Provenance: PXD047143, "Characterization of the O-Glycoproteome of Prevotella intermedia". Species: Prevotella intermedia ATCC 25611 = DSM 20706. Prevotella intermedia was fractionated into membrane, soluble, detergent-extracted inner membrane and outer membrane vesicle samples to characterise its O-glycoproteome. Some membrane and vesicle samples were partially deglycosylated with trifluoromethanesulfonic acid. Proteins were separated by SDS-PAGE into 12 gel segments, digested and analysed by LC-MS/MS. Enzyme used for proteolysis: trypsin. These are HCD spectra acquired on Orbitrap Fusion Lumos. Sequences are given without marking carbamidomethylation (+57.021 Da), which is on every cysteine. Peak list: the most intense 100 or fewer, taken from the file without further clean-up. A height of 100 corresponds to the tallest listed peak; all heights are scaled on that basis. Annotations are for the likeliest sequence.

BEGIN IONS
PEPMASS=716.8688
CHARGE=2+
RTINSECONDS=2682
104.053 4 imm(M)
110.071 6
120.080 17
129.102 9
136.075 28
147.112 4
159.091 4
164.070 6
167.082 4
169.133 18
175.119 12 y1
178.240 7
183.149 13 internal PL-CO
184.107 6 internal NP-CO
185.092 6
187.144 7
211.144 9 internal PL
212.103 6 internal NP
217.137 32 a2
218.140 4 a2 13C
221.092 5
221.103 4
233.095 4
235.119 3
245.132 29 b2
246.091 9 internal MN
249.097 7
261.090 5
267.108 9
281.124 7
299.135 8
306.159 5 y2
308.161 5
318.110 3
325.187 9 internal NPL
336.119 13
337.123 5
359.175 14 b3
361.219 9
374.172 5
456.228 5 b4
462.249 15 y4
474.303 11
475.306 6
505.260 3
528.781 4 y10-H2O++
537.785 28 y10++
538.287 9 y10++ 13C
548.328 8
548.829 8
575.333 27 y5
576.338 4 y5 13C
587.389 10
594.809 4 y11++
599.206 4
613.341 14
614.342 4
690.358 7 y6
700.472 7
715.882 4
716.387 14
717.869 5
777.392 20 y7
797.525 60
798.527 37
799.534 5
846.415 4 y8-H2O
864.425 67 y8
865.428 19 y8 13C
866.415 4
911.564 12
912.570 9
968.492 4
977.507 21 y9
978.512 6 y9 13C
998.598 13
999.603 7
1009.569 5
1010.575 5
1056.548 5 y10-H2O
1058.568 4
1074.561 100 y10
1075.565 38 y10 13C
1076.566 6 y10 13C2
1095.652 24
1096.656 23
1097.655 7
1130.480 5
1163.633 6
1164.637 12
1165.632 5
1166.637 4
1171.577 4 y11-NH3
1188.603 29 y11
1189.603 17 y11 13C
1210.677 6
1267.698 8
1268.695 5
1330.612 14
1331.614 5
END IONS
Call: IMNPLSSDLGVMR (confidence 0.99)
Calculated mass: 1431.7214 Da | Mass error: +1.1 ppm | Matched intensity: 50% | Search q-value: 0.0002 | Observed mass: 1431.723 Da | Residues whose order the peaks leave open: I1-M2, G10-V11